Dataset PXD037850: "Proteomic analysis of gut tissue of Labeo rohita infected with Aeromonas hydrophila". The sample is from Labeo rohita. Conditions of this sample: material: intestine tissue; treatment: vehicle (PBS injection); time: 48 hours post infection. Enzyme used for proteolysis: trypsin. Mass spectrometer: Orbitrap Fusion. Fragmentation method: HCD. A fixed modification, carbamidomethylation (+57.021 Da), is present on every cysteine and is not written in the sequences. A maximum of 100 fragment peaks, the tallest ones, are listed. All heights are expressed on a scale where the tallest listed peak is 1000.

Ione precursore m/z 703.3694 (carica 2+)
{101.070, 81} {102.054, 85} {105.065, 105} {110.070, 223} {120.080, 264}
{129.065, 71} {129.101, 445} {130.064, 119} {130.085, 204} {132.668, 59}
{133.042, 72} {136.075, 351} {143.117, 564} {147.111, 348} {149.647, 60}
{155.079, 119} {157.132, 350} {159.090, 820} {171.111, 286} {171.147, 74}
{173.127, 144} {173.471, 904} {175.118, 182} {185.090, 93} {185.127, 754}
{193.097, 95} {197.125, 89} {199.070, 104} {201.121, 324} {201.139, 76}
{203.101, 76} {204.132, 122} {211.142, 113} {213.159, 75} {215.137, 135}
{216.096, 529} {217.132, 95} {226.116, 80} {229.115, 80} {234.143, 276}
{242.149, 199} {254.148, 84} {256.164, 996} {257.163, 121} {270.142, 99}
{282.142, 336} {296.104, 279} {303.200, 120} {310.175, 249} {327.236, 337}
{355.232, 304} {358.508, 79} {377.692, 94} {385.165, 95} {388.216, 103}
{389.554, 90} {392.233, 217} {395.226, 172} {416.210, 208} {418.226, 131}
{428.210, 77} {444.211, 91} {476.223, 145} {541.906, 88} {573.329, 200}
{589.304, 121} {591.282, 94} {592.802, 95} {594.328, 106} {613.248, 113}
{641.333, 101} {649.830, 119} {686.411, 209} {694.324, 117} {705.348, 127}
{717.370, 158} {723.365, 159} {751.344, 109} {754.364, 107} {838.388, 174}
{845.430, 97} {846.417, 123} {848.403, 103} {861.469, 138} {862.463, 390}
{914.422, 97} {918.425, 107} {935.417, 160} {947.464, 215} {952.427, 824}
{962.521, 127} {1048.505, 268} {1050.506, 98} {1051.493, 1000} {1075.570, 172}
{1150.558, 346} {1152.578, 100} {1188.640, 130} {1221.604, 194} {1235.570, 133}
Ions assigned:
y9+: 1051.49
b3+: 256.16
y8+: 952.43
b2+: 185.13
y1-H2O+: 129.10
a2+: 157.13
y1+: 147.11
y10+: 1150.56
a4+: 327.24
b4+: 355.23
y2+: 234.14
imm. F: 120.08
y1-NH3+: 130.09
internal AAV: 242.15
y11+: 1221.60
y7+: 838.39
y8-NH3+: 935.42
y6+: 723.37
y6-H2O+: 705.35
y5+: 594.33
imm. E: 102.05
internal VVND: 428.21
Best hit: LAAVVNDENFVSK (firm)
Modifications: none
Formula: C62H100N16O21
Monoisotopic mass: 1404.7249 Da
Precursor neutral mass: 1404.724 Da
Order taken from the database: L1-A2, N9-V11